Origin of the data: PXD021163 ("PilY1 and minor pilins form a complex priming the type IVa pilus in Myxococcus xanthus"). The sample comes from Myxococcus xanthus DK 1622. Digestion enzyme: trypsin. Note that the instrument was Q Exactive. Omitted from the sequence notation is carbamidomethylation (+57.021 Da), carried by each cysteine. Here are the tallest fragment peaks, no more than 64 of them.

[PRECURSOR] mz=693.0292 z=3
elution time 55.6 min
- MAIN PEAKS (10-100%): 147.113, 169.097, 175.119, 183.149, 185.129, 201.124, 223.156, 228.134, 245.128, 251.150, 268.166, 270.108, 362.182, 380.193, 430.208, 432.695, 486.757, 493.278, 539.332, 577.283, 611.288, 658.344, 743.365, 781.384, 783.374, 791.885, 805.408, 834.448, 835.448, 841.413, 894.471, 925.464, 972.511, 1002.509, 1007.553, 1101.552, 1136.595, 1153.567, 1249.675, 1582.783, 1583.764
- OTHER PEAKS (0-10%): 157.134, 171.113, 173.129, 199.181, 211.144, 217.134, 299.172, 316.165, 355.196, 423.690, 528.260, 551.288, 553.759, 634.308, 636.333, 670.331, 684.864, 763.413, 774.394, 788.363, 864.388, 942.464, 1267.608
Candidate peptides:
#1 KVPAVPFANPNHFFHQAR	0.90
Formula: C98H141N29O22; Monoisotopic mass: 2076.0806 Da; Explained intensity: 31%; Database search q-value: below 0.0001; Precursor neutral mass: 2076.066 Da; Order not fixed by the main ion series: K1-V2, P3-A4, F7-A8, P10-N11, F14-A17
Peak assignments:
791.885 y13++
268.166 internal VPA
175.119 y1+
1153.567 y9+
925.464 y16++
783.374 y13-NH3++
805.408 y6+
577.283 y9++
743.365 y12++
1582.783 y13+
430.208 internal PFAN
658.344 y5+
841.413 y14++
211.144 b2-NH3+
942.464 y7+
1267.608 y10+
316.165 internal PFA
634.308 y10++
Apparently also in the isolation window: HLEIIYEINSR/2 at m/z 693.87, with b2+ 251.150, b3+ 380.193, b4+ 493.278, y6+ 781.384, y7+ 894.471, y8+ 1007.553, y9+ 1136.595, y10+ 1249.675